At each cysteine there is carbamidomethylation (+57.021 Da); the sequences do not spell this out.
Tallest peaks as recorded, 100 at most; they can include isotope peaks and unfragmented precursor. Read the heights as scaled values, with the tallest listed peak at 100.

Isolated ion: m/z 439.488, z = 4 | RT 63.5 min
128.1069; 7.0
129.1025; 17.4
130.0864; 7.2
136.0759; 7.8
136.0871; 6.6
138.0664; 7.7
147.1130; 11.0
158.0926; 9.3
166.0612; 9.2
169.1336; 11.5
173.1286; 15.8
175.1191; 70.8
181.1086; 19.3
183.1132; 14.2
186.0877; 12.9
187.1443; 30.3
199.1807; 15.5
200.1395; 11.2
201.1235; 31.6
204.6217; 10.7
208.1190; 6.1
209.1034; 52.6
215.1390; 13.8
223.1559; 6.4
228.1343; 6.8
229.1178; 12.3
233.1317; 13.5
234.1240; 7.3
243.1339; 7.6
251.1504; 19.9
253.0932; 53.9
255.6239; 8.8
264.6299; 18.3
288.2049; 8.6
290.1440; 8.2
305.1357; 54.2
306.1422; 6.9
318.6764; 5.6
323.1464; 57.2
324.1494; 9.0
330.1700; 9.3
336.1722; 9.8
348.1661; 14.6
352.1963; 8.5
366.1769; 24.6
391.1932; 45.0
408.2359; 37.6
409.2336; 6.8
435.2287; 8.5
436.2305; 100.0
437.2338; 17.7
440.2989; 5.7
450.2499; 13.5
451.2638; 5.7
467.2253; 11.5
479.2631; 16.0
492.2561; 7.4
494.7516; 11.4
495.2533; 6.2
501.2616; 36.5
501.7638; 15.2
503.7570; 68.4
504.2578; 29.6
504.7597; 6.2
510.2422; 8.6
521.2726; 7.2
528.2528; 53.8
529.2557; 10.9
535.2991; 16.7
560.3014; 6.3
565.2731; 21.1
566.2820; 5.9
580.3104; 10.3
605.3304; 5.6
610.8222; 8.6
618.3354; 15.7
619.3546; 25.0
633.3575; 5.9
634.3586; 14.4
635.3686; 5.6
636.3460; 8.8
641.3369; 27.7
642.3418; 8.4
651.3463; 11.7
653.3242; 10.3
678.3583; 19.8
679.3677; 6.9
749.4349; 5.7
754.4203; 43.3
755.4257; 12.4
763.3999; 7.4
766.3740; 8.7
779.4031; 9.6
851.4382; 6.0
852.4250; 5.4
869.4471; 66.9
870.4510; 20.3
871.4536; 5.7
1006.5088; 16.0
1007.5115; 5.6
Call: HANIVTLHDLIHTDR
Confidence: secure, 99%
Formula: C76H123N25O23 | Explained intensity: 79% | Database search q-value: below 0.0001 | Protein: Cyclin-dependent kinase 18 (Cdk18, Q04899) | Residues: 176-190 | Measured neutral mass: 1753.923 Da | Order not shown by the fragments: H1-A2
Interpreted peaks: 158.0926 [y1-NH3+]; 173.1286 [int(VT-CO)]; 175.1191 [y1+]; 181.1086 [a2+]; 183.1132 [int(VT-H2O)]; 186.0877 [int(AN)]; 187.1443 [int(TL-CO)]; 200.1395 [int(NI-CO)]; 201.1235 [int(VT)]; 209.1034 [b2+]; 215.1390 [int(TL)]; 223.1559 [int(LH-CO)]; 228.1343 [int(NI)]; 229.1178 [int(DL)]; 251.1504 [int(LH)]; 253.0932 [int(HD)]; 255.6239 [y4-H2O++]; 264.6299 [y4++]; 290.1440 [y2+]; 305.1357 [b3-H2O+]; 306.1422 [b3-H2O+ isotope]; 318.6764 [b6++]; 323.1464 [b3+]; 324.1494 [b3+ isotope]; 336.1722 [y8+++]; 352.1963 [int(TLH)]; 366.1769 [int(LHD)]; 391.1932 [y3+]; 408.2359 [a4+]; 435.2287 [y7++]; 436.2305 [b4+]; 437.2338 [b4+ isotope]; 451.2638 [int(VTLH)]; 467.2253 [int(TLHD)]; 479.2631 [int(LHDL)]; 492.2561 [b9-H2O++]; 494.7516 [y8-H2O++]; 495.2533 [y8-H2O++ isotope]; 501.2616 [b9++]; 501.7638 [b9++ isotope]; 503.7570 [y8++]; 504.2578 [y8++ isotope]; 504.7597 [y8++ 2nd isotope]; 510.2422 [y4-H2O+]; 528.2528 [y4+]; 529.2557 [y4+ isotope]; 535.2991 [b5+]; 560.3014 [y9++]; 610.8222 [y10++]; 618.3354 [b6-H2O+]; 636.3460 [b6+]; 641.3369 [y5+]; 642.3418 [y5+ isotope]; 651.3463 [y11-H2O++]; 749.4349 [b7+]; 754.4203 [y6+]; 755.4257 [y6+ isotope]; 851.4382 [y7-H2O+]; 852.4250 [y7-NH3+]; 869.4471 [y7+]; 870.4510 [y7+ isotope]; 871.4536 [y7+ 2nd isotope]; 1006.5088 [y8+]; 1007.5115 [y8+ isotope]

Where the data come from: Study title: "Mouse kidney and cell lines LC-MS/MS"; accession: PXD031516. Species: Mus musculus. Digested with trypsin. The fragments were produced by HCD.